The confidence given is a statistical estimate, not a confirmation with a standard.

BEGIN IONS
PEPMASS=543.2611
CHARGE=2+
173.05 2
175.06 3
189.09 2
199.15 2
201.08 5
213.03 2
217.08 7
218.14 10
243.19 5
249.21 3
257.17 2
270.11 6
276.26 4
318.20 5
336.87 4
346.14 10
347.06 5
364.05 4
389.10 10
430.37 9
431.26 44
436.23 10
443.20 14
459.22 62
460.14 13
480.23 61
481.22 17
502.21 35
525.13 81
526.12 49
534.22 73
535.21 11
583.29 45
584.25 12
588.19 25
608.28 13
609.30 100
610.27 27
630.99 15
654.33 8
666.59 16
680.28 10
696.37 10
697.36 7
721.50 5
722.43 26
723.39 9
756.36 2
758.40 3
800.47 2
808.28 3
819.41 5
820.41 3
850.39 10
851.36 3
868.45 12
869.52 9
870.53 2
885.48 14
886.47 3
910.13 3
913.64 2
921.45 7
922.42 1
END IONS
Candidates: {"EAYIEN[Deamidated]FAK": "98%"}
Mods: deamidation on N6
Error: -0.0 ppm
Explained intensity: 49%
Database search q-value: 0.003
Protein: SWI/SNF global transcription activator complex subunit SWP82 (SWP82, P43554)
Location: 287-295
Taxon: Saccharomyces cerevisiae
Precursor neutral mass: 1084.508 Da
Order not shown by the fragments: E1-A2, N6-F7, A8-K9
Ions assigned: a2 (173.05) | b2 (201.08) | y2 (218.14) | b3-H2O (346.14) | b3 (364.05) | y7^2+ (443.20) | b4-H2O (459.22) | b4-H2O 13C (460.14) | y4 (480.23) | y4 13C (481.22) | parent-H2O^2+ (534.22) | y5 (609.30) | y5 13C (610.27) | y6 (722.43) | y6 13C (723.39) | b7-H2O (850.39) | b7 (868.45) | y7 (885.48) | y7 13C (886.47) | b8-H2O (921.45)

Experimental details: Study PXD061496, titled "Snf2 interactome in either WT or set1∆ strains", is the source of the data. The sample is from Saccharomyces cerevisiae. The study asks whether the histone H3K4 methyltransferase complex SET1C/COMPASS interacts with and methylates the SWI/SNF remodeler subunit Snf2 in vivo. GFP-tagged Snf2 was affinity-purified with GFP nanobodies from wild-type and set1 deletion yeast strains (three biological replicates each, plus untagged controls), and co-purifying proteins and modifications were identified by LC-MS/MS. Recorded for this sample: material: Snf2-GFP affinity purification; extract: GFP nanobody pull-down, in-gel trypsin digest. Digested with trypsin. The instrument was Orbitrap Fusion. MS2 resolution: low (0.5 m/z tolerance).